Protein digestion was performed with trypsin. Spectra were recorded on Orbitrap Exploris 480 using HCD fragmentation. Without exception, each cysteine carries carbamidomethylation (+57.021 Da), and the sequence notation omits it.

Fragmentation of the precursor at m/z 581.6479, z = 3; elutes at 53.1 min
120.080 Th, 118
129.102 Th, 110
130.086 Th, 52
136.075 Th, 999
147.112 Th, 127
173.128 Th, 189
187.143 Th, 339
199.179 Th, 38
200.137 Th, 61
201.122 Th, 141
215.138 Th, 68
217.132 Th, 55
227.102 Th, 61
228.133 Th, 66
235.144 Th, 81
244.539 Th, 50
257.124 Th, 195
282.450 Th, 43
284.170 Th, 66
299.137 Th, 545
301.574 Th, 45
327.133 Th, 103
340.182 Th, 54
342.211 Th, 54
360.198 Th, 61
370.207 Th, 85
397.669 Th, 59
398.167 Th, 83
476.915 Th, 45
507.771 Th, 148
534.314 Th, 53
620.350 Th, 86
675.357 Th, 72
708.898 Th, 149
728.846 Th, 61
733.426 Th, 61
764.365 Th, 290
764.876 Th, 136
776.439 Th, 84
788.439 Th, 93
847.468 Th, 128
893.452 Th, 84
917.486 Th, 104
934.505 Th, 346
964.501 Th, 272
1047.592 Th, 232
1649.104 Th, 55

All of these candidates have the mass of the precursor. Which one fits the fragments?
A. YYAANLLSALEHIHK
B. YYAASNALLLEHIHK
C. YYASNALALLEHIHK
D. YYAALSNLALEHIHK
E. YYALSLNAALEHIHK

Answer: A (YYAANLLSALEHIHK). Matched b and y ions stand at 10 for A, 7 for B, 7 for C, 8 for D and 8 for E.

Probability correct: 0.99
Fragment annotation: 136.075 imm. Y, 299.137 a2, 934.505 y8, 1047.592 y9, 257.124 AAN internal, 173.128 LS-CO internal, 708.898 y13 2+, 201.122 LS internal, 847.468 y7, 147.112 y1, 129.102 y1-H2O, 917.486 y8-NH3, 327.133 b2, 370.207 AANL internal, 776.439 y6, 398.167 b3, 228.133 NL internal, 284.170 y2, 200.137 NL-CO internal, 534.314 y4, 130.086 y1-NH3